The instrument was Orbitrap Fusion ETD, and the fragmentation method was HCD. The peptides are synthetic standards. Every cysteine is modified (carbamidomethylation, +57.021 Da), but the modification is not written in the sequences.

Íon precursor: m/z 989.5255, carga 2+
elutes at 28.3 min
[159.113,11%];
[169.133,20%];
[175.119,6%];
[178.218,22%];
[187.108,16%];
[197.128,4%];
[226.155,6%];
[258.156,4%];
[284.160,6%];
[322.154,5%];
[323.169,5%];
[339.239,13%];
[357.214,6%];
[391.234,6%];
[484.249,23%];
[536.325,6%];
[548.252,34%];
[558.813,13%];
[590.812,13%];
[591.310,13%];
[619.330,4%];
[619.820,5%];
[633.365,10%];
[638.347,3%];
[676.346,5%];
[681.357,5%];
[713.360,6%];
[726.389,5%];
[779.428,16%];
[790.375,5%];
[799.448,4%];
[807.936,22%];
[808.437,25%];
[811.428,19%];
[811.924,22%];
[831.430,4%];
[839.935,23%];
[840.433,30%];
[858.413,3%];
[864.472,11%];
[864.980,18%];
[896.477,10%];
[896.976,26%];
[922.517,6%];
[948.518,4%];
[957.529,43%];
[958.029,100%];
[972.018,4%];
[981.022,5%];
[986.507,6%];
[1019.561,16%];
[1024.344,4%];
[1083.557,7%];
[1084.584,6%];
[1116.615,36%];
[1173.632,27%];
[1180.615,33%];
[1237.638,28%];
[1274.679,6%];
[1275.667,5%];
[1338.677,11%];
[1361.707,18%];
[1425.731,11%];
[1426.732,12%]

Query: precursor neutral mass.
First m/z − 1.00728, then × 2: 1977.036 Da.

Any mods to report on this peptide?
Yes. What should be reported: oxidation on M18.

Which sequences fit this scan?
SVLGPVSTGPPPVNKPEM(ox)R 0.99

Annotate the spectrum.
159.113 a2
175.119 y1
187.108 b2
258.156 y2-CH4SO
284.160 int PVS
322.154 y2
357.214 b4
391.234 int PPPV
484.249 y4-CH4SO
536.325 int PPVNK
548.252 y4
558.813 y10-CH4SO 2+
590.812 y10 2+
591.310 y10 2+ isotope
619.330 y11 2+
633.365 int PPPVNK
676.346 y5
681.357 y13-CH4SO 2+
713.360 y13 2+
726.389 y6-CH4SO
779.428 y15-CH4SO 2+
790.375 y6
807.936 y16-CH4SO 2+
808.437 y16-CH4SO 2+ isotope
811.428 y15 2+
811.924 y15 2+ isotope
831.430 y16-NH3 2+
839.935 y16 2+
840.433 y16 2+ isotope
864.472 y17-CH4SO 2+
864.980 y17-CH4SO 2+ isotope
896.477 y17 2+
922.517 y8-CH4SO
957.529 p-CH4SO 2+
981.022 p-NH3 2+
986.507 y8
1019.561 y9-CH4SO
1083.557 y9
1116.615 y10-CH4SO
1173.632 y11-CH4SO
1180.615 y10
1237.638 y11
1274.679 y12-CH4SO
1275.667 y12-CH4SO isotope
1338.677 y12
1361.707 y13-CH4SO
1425.731 y13
1426.732 y13 isotope

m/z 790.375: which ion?
For m/z 790.375, the assignment is y6: the last 6 residues (NKPEMR), charge 1+.

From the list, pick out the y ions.
y1, y2, y4, y5, y6, y8, y9, y10, y11, y12, y13, y15, y16 and y17.

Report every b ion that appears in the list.
b2 and b4.

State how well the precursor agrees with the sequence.
The calculated m/z is 989.5249, so the error is +0.6 ppm.